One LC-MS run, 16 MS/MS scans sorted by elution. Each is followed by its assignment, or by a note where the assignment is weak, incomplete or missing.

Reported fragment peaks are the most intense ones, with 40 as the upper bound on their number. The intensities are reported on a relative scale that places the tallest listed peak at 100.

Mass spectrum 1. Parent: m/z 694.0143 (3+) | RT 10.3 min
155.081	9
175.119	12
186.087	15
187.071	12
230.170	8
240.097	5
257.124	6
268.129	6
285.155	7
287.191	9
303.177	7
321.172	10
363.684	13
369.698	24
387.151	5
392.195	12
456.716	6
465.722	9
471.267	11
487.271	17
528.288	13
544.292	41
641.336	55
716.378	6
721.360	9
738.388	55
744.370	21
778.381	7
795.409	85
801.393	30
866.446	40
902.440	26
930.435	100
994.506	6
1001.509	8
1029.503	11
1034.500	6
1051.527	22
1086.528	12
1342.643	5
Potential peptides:
  [+229.1629]-GP[+15.9949]SGP[+15.9949]SGEVGQAGPP[+15.9949]GPAGAR - favoured
Annotation:
y1 175.119
y3 303.177
y5 471.267
y6 528.288
y7 641.336
y7 2+ 321.172
y8 738.388
y8 2+ 369.698
y9 795.409
y10 866.446
y11 994.506
y12 1051.527
b1 287.191
b3 487.271
b4 544.292
b6 744.370
b7 801.393
b8 930.435
b9 1029.503
b10 1086.528
b13 1342.643
y8-NH3 721.360
y9-NH3 778.381
y12-NH3 1034.500
a6 716.378
a8 902.440
a9 1001.509
internal GP 155.081
internal GQ 186.087
internal GE 187.071
internal GQA 257.124
internal GPP[+15.9949] 268.129
internal VGQ 285.155
internal P[+15.9949]SGE 387.151
whole tag 230.170

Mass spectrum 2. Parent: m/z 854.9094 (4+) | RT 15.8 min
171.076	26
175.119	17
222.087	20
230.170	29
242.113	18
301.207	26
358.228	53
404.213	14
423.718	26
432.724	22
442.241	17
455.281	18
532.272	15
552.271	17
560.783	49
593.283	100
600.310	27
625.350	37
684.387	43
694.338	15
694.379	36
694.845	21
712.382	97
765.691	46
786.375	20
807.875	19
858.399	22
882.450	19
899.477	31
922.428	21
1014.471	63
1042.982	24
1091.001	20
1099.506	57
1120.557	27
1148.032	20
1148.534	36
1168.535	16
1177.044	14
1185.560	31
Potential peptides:
  [+229.1629]-AGPP[+15.9949]GSPGAQGPP[+15.9949]GPSGATGLSGDGGERGETGPP[+15.9949]GR - outside chance
  [+229.1629]-AGPP[+15.9949]GSP[+15.9949]GAQGPPGPSGATGLSGDGGERGETGPP[+15.9949]GR - outside chance
Too few site-determining ions to place the modification firmly.
Annotation (first sequence):
y1 175.119
y4 442.241
y6 600.310
y8 786.375
y12 1185.560
y12 2+ 593.283
y17 2+ 807.875
y18 2+ 858.399
y20 2+ 922.428
y22 2+ 1014.471
y23 2+ 1042.982
y24 2+ 1099.506
y25 2+ 1148.032
y25 3+ 765.691
b1 301.207
b2 358.228
b3 455.281
b5 625.350
b6 712.382
y12-NH3 1168.535
y24-NH3 2+ 1091.001
a6 684.387
internal P[+15.9949]G 171.076
internal GSP 242.113
whole tag 230.170
y25 2+ isotope 1148.534

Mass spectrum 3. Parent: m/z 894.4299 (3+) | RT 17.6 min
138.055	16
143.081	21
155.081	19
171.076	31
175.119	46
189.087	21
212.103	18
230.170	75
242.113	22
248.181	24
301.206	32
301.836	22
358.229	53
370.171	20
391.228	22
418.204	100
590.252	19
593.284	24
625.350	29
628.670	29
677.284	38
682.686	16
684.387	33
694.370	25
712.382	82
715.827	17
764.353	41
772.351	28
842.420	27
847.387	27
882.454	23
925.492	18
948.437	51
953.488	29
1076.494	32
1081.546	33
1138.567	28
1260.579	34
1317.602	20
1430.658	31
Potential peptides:
  [+229.1629]-AGPP[+15.9949]GSP[+15.9949]GAQGP[+15.9949]P[+15.9949]GPSGATGLSGDGGER - favoured
Annotation:
y1 175.119
y4 418.204
y6 590.252
y7 677.284
y9 847.387
y10 948.437
y12 1076.494
y14 1260.579
y15 1317.602
y16 1430.658
y16 2+ 715.827
y17 2+ 772.351
b1 301.206
b2 358.229
b5 625.350
b6 712.382
b8 882.454
b9 953.488
b10 1081.546
b11 1138.567
b6-H2O 694.370
a6 684.387
a9 925.492
internal P[+15.9949]G-CO 143.081
internal GP 155.081
internal P[+15.9949]G 171.076
internal P[+15.9949]GA 242.113
internal P[+15.9949]GAQ 370.171
whole tag 230.170

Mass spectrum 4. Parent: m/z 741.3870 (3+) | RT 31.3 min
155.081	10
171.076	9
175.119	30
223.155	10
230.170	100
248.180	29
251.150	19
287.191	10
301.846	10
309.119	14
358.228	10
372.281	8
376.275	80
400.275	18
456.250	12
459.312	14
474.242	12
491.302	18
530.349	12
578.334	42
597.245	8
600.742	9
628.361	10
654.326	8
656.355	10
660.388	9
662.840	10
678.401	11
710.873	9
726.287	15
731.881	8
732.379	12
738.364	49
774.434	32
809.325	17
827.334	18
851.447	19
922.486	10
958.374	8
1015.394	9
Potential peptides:
  [+229.1629]-GLPYNHANC[+57.0215]EIQAM[+15.9949]K[+229.1629] with an M+2 precursor - favoured
Annotation:
y1 376.275
b1 287.191
b2 400.275
b4 660.388
b5 774.434
b6 2+ 456.250
y2-CH4SO 459.312
y3-CH4SO 530.349
a2 372.281
whole tag 230.170

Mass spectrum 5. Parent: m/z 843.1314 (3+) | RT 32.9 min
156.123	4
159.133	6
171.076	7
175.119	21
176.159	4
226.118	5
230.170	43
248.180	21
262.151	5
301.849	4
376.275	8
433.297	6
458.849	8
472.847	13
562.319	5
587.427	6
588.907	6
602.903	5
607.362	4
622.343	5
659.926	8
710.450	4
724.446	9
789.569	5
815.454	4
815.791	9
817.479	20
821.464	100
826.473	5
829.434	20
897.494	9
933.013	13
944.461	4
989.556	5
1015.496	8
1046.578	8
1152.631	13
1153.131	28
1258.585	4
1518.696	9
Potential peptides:
  [+229.1629]-K[+229.1629]K[+229.1629]PYNEADC[+57.0215]AINLM[+15.9949]R with an M+1 precursor - secure
Elemental formula: C101[13C]12H187N26[15N]3O31S2
Annotation:
y1 175.119
b1 587.427
b2 2+ 472.847
b4 2+ 602.903
b5 2+ 659.926
b6 2+ 724.446
b8 2+ 817.479
b9 2+ 897.494
b10 2+ 933.013
b11 2+ 989.556
b12 2+ 1046.578
y7-CH4SO 829.434
y8-CH4SO 944.461
y9-CH4SO 1015.496
y11-CH4SO 1258.585
y13-CH4SO 1518.696
parent-CH4SO 3+ 821.464
whole tag 230.170

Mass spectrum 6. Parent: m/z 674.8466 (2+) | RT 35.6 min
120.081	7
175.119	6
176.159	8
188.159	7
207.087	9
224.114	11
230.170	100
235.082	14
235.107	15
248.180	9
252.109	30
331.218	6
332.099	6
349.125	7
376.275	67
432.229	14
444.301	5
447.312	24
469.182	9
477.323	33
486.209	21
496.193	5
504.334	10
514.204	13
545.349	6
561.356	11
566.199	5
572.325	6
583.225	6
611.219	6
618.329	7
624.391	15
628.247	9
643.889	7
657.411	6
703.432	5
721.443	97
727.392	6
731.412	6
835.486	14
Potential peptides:
  DFNHNPFTK[+229.1629] - secure
Elemental formula: C59[13C]4H90N15[15N]O17
Annotation:
y1 376.275
y2 477.323
y3 624.391
y4 721.443
y5 835.486
b4 514.204
b5 628.247
y4-H2O 703.432
b4-H2O 496.193
b5-NH3 611.219
a2 235.107
a4 486.209
internal NH-CO 224.114
internal NH 252.109
immonium F 120.081
whole tag 230.170

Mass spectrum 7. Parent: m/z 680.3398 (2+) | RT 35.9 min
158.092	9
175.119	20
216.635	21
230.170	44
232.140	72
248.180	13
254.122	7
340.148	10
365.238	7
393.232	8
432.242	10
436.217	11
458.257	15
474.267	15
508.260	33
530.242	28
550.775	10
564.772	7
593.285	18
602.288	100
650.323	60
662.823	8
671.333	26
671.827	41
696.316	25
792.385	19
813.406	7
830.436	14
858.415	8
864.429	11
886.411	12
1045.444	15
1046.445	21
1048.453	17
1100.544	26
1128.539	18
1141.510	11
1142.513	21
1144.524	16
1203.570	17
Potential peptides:
  [+229.1629]-YDNLELEGR + a sodium ion in place of a proton (+21.982 Da) (site open) - probable
Annotation:
y1 175.119
y2 232.140
y4 474.267
b1 393.232
b2 508.260
b5 886.411
b7 1128.539
y1-NH3 158.092
a1 365.238
a5 858.415
a7 1100.544
parent-H2O 2+ 671.333
parent-NH3 2+ 671.827
whole tag 230.170

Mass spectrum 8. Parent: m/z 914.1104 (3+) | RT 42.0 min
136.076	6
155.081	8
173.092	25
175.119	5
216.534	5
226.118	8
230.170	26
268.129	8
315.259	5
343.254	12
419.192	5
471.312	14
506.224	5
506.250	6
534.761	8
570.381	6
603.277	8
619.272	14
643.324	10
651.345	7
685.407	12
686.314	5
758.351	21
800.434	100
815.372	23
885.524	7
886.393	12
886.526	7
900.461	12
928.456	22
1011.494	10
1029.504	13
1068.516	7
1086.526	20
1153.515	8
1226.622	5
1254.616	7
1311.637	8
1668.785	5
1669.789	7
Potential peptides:
  [+229.1629]-GPSGDDGLTGPAGPSGPPGPPGPPGYGPV - probable
Elemental formula: C119[13C]4H183N30[15N]O40
Specificity: one end was not made by the enzyme
Annotation:
b5 643.324
b6 758.351
b7 815.372
b8 928.456
b9 1029.504
b10 1086.526
b12 1254.616
b13 1311.637
b9-H2O 1011.494
b10-H2O 1068.516
a8 900.461
a12 1226.622
internal GPA 226.118
immonium Y 136.076
whole tag 230.170

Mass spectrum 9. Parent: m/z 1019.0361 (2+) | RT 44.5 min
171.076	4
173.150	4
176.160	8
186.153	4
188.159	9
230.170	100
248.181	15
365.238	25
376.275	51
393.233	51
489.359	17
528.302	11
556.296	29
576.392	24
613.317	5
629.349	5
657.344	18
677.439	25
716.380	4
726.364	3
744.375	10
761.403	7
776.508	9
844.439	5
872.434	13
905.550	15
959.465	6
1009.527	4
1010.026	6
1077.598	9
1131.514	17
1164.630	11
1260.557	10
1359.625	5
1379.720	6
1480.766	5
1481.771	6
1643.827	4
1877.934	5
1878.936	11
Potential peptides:
  [+229.1629]-YYTSQSGDEVTSLK[+229.1629] with an M+1 precursor - secure
Elemental formula: C84[13C]8H144N18[15N]2O31
Annotation:
y1 376.275
y2 489.359
y3 576.392
y4 677.439
y5 776.508
y6 905.550
y8 1077.598
y9 1164.630
y11 1379.720
y12 1480.766
y13 1643.827
b1 393.233
b2 556.296
b3 657.344
b4 744.375
b5 872.434
b6 959.465
b8 1131.514
b9 1260.557
b10 1359.625
b4-H2O 726.364
a1 365.238
a2 528.302
a3 629.349
a4 716.380
a5 844.439
parent-H2O 2+ 1009.527
parent-NH3 2+ 1010.026
whole tag 230.170
y12 isotope 1481.771

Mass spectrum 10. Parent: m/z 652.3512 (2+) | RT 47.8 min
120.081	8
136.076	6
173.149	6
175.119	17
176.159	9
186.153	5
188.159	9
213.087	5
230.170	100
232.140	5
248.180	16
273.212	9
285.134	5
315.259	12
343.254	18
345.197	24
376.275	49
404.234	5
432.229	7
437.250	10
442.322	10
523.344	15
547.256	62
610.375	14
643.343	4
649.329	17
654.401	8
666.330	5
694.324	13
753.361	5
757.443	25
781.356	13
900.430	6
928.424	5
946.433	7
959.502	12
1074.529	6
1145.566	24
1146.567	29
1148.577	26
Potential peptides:
  [+229.1629]-DSDFSFK[+229.1629] - secure
Elemental formula: C54[13C]8H92N10[15N]2O18
Specificity: one end was not made by the enzyme
Annotation:
y1 376.275
y2 523.344
y3 610.375
y4 757.443
y6 959.502
b1 345.197
b2 432.229
b3 547.256
b4 694.324
b5 781.356
b6 928.424
a2 404.234
a4 666.330
a5 753.361
a6 900.430
parent-H2O 2+ 643.343
immonium F 120.081
whole tag 230.170

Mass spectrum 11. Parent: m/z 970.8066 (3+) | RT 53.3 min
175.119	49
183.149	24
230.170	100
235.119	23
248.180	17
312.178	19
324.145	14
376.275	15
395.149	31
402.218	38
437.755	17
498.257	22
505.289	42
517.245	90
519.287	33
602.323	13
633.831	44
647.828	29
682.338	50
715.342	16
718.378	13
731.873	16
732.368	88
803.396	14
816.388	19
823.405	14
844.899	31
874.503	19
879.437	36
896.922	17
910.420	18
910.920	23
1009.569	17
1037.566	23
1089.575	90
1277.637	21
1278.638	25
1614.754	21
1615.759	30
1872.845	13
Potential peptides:
  [+229.1629]-DDK[+229.1629]YPC[+57.0215]C[+57.0215]VHGMPIFPHWHR - probable
Elemental formula: C126[13C]8H194N34[15N]2O31S3
Specificity: one end was not made by the enzyme
Annotation:
y1 175.119
y2 312.178
y3 498.257
y5 732.368
y6 879.437
y8 1089.575
y10 1277.637
y5-NH3 715.342
whole tag 230.170
y10 isotope 1278.638

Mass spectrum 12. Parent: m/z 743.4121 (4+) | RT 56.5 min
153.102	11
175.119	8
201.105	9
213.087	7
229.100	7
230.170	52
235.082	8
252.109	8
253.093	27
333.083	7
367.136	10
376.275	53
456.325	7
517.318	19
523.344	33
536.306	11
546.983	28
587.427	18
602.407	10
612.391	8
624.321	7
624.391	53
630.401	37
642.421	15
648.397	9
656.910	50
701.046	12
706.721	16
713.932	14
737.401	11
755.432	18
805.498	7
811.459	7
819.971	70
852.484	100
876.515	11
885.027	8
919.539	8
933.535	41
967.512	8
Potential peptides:
  [+229.1629]-K[+229.1629]PLRPFDNPDLNHDPMTFK[+229.1629] with an M+1 precursor - secure
Elemental formula: C127[13C]12H216N31[15N]3O35S
Annotation:
y1 376.275
y2 523.344
y3 624.391
y4 755.432
y5 852.484
y6 967.512
b1 587.427
b7 2+ 656.910
b8 2+ 713.932
b10 2+ 819.971
b10 3+ 546.983
b11 2+ 876.515
b12 2+ 933.535
b14 3+ 706.721
b7-NH3 2+ 648.397
b10-NH3 2+ 811.459
internal PM-CO 201.105
internal PD 213.087
internal PM 229.100
internal NH 252.109
internal HD 253.093
internal NHD 367.136
whole tag 230.170

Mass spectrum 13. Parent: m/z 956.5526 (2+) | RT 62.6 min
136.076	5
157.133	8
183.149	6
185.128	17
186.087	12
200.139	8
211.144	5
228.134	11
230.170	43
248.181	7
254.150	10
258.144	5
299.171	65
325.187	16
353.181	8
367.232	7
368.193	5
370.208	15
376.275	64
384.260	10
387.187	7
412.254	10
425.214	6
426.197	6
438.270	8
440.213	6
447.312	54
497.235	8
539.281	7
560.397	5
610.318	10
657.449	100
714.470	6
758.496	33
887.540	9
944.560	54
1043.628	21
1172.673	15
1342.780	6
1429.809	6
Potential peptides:
  IANLASGLEVGETPIAK[+229.1629] - secure
Elemental formula: C82[13C]4H147N20[15N]O27
Annotation:
y1 376.275
y2 447.312
y3 560.397
y4 657.449
y5 758.496
y6 887.540
y7 944.560
y8 1043.628
y9 1172.673
y11 1342.780
y12 1429.809
b2 185.128
b3 299.171
b4 412.254
b7-NH3 610.318
a2 157.133
a4 384.260
internal PI-CO 183.149
internal AN 186.087
internal NL-CO 200.139
internal PI 211.144
internal NL 228.134
internal SGL 258.144
internal ANLA 370.208
internal SGLE 387.187
whole tag 230.170

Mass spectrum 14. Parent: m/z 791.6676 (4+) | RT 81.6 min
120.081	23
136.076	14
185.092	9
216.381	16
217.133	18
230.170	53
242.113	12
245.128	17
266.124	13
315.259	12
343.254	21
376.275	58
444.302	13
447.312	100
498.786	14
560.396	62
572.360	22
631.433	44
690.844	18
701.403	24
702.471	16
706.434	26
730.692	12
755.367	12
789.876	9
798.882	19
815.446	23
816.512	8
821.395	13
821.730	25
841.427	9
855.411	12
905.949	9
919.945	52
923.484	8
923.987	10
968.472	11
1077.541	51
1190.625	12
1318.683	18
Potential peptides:
  [+229.1629]-LTQENFDLQHQVQELDSANAALAK[+229.1629], carrying a sodium ion in place of a proton (+21.982 Da) at an undetermined site - probable
Annotation:
y1 376.275
y2 447.312
y3 560.396
y4 631.433
y5 702.471
y6 816.512
y15 2+ 923.484
b1 343.254
b2 444.302
b3 572.360
b4 701.403
b5 815.446
b7 1077.541
b8 1190.625
b9 1318.683
a1 315.259
internal QH 266.124
immonium F 120.081
whole tag 230.170
y15 2+ isotope 923.987

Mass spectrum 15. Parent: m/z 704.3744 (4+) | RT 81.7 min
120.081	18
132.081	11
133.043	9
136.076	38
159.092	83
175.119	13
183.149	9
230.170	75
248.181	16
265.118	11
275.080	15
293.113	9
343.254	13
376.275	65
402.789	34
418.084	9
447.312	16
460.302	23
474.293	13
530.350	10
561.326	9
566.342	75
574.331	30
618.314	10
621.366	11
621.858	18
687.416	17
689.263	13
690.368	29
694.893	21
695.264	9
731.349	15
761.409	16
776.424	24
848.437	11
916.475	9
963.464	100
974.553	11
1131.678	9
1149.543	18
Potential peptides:
  [+229.1629]-LMSEASDWLYEQPDDAK[+229.1629]K[+229.1629] with an M+1 precursor - secure
Elemental formula: C117[13C]12H200N25[15N]3O39S
Annotation:
y1 376.275
y3 2+ 402.789
y4 2+ 460.302
y6 1131.678
y6 2+ 566.342
y8 2+ 694.893
y9 2+ 776.424
b1 343.254
b2 474.293
b3 561.326
b4 690.368
b5 761.409
b6 848.437
b7 963.464
b8 1149.543
y7-H2O 2+ 621.366
y7-NH3 2+ 621.858
internal YE-CO 265.118
internal YE 293.113
immonium Y 136.076
immonium W 159.092
whole tag 230.170

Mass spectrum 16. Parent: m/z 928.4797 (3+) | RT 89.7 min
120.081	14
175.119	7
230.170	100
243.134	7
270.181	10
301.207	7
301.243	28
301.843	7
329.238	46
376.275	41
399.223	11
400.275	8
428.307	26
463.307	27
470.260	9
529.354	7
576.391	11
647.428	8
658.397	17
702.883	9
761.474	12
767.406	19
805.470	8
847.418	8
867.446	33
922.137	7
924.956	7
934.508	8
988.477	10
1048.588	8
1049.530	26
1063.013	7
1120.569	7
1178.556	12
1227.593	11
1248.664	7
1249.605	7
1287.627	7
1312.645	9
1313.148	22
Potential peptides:
  [+229.1629]-VVTEFEDAEERAESAENALSK[+229.1629] with an M+1 precursor - secure
Elemental formula: C113[13C]8H194N28[15N]2O44
Annotation:
y1 376.275
y2 463.307
y3 576.391
y4 647.428
y5 761.474
y8 1048.588
y10 1248.664
y11 2+ 702.883
y12 2+ 767.406
y14 2+ 867.446
y15 2+ 924.956
y17 2+ 1063.013
y20 2+ 1227.593
b1 329.238
b2 428.307
b3 529.354
b4 658.397
b5 805.470
b6 934.508
b7 1049.530
b8 1120.569
b9 1249.605
a1 301.243
parent-H2O 3+ 922.137
immonium F 120.081
whole tag 230.170

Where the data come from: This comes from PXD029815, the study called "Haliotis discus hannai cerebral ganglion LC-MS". Source organism: Haliotis discus hannai. Ganglia lysed in urea/SDS buffer, trypsin digested, desalted, TMT 10-plex labelled, high-pH C18 fractionated into 10 fractions; EASY-nLC 1200 with Q Exactive HF-X, positive DDA, top-40 HCD. Conditions of this sample: run type: fraction series; material: cerebral ganglion; time of day: 00:00 (group D) and 12:00 (group L) mixed in TMT set. The digesting enzyme was trypsin. The method of fragmentation was HCD.